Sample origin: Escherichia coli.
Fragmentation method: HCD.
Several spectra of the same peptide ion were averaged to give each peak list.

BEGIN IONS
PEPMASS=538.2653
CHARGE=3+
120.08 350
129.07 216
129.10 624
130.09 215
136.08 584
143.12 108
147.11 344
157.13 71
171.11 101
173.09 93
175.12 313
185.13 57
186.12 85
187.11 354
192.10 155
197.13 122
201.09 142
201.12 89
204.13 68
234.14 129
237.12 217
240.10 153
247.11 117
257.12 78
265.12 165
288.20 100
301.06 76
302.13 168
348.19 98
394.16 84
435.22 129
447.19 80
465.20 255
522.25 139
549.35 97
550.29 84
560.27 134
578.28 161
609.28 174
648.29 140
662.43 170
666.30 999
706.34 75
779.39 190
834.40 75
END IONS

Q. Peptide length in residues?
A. 15 residues.

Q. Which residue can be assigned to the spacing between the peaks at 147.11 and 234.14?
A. Here the gap is 87.03, a match for serine (S) with its residue mass of 87.03.

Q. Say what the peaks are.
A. 129.10 (y(1)-H2O+), 130.09 (y(1)-NH3+), 136.08 (Imm-Y), 143.12 (int(IG-CO)), 147.11 (y(1)+), 157.13 (int(AL-CO)), 171.11 (int(IG)), 173.09 (int(EA-CO)), 185.13 (int(AL)), 201.09 (int(EA)), 234.14 (y(2)+), 237.12 (a(2)+), 247.11 (b(2)-H2O+), 257.12 (int(QQ)), 265.12 (b(2)+), 302.13 (int(TEA)), 348.19 (y(3)+), 394.16 (b(3)+), 435.22 (y(4)+), 447.19 (b(4)-H2O+), 465.20 (b(4)+), 522.25 (y(5)+), 550.29 (a(5)+), 560.27 (b(5)-H2O+), 578.28 (b(5)+), 609.28 (y(6)+), 648.29 (y(7)-H2O+), 666.30 (y(7)+), 706.34 (b(6)+), 779.39 (y(8)+), 834.40 (b(7)+)

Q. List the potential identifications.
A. YTEALQQIGSSSNSK
Assignment confidence: near certain, 99%

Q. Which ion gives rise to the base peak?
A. The peak at m/z 666.30 comes from y(7)+, that is, the last 7 residues (GSSSNSK), charge 1+.